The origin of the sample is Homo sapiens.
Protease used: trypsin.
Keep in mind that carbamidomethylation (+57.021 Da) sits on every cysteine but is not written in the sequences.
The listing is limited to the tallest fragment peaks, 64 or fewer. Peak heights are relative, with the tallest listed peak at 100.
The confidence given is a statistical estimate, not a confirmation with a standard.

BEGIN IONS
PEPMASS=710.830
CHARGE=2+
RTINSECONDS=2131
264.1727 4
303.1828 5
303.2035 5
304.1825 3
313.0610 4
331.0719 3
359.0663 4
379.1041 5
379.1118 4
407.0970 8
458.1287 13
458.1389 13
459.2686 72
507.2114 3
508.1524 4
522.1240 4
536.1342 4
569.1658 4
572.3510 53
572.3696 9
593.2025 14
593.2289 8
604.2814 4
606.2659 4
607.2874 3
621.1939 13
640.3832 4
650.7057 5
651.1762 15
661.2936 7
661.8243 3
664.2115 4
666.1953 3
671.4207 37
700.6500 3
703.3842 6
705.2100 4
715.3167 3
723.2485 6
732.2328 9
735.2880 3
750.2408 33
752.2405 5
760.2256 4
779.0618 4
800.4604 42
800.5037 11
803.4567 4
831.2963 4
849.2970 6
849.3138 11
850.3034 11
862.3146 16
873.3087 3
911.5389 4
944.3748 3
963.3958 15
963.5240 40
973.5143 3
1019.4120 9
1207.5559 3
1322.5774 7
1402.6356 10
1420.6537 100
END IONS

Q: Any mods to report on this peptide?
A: Yes. To report: phosphorylation on Y3.

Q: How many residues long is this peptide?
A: 11 residues in total.

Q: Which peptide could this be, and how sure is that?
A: {"VDY[Phospho]YEVLGVQR": "secure, 99%"}

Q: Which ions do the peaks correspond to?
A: 459.27 is y4, 572.35 is y5, 671.42 is y6, 800.46 is y7, 963.52 is y8, 661.29 is y10++, 458.13 is b3, 621.19 is b4, 750.24 is b5, 849.31 is b6, 1019.41 is b8, 732.23 is b5-H2O, 831.30 is b6-H2O, 944.37 is b7-H2O, 593.20 is a4, 1420.65 is parent, 359.07 is internal DY[Phospho], 379.10 is internal Y[Phospho]Y-CO, 407.10 is internal Y[Phospho]Y, 522.12 is internal DY[Phospho]Y

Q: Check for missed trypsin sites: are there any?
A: None present.